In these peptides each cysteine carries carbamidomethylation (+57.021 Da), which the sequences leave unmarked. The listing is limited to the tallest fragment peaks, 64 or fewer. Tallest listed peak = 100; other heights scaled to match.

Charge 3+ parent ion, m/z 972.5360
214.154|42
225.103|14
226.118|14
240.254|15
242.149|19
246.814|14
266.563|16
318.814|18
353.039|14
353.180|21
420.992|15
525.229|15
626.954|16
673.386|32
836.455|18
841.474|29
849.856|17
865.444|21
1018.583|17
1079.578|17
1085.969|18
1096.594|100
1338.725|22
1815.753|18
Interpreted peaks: 1096.59 y12, 214.15 a2, 673.39 y7, 841.47 y9, 1338.73 y14, 353.18 b4-NH3, 865.44 b9-NH3, 242.15 b2, 525.23 b6-NH3
Peptide call: QIGADGLNLLINNAAVNKPASPAPLSATGK, 60%

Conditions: Species of origin: Sparus aurata. Recorded for this sample: material: liver; trial: net handling; time: 45 days. Digestion was done with trypsin. For these measurements the instrument was Q Exactive.